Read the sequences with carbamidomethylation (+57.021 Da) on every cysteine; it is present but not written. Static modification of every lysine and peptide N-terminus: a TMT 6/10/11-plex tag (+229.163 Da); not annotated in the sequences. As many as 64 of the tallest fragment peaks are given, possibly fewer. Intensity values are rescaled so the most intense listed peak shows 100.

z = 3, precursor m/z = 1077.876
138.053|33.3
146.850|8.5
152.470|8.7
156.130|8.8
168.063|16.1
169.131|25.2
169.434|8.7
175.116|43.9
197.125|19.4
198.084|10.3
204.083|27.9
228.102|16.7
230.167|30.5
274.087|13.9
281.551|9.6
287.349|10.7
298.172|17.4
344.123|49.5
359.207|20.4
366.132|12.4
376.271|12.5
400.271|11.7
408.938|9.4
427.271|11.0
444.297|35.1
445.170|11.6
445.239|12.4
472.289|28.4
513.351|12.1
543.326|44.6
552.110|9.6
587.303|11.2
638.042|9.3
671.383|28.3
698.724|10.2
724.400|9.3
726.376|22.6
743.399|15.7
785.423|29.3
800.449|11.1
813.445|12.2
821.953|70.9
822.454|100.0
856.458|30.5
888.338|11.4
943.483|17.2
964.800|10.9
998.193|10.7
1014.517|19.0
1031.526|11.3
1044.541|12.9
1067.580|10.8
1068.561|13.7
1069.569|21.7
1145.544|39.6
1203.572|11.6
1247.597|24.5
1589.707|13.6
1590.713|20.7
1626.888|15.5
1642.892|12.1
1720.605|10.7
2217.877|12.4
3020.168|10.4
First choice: ELAQNASSDTPMDPVTFIQTLPSDLRR (prob. 90%)
Formula: C136[13C]4H228N37[15N]O47S
Calculated monoisotopic mass: 3230.6444 Da
Matched intensity: 59%
Cleavages seen: 12 of 26
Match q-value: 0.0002
Protein match: E3 ubiquitin-protein ligase HUWE1 (Huwe1, Q7TMY8)
Observed mass: 3230.606 Da
Identified fragments: 175.116: y1; 230.167: cleaved tag; 298.172: int. PVT; 344.123: int. PMD; 359.207: b1; 427.271: y3-NH3; 444.297: y3; 445.170: int. DTPM; 445.239: int. PVTF; 472.289: b2; 543.326: b3; 671.383: b4; 726.376: y6-NH3; 743.399: y6; 785.423: b5; 813.445: y14-NH3(2+); 821.953: y14(2+); 822.454: y14(2+) M+1; 856.458: b6; 943.483: b7; 1067.580: y9-H2O; 1068.561: y9-NH3; 1145.544: b9; 1589.707: b13; 1590.713: b13 M+1; 1642.892: y14

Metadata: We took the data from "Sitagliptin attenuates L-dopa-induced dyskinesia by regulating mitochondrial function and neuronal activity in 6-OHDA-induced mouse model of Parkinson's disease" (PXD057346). Species of origin: Mus musculus. Experimental condition: run type: fraction series; material: striatum; mixed conditions: vehicle + L-dopa and sitagliptin + L-dopa; fraction: fraction 05. The sample was digested using trypsin. Instrument: Orbitrap Exploris 240, HCD.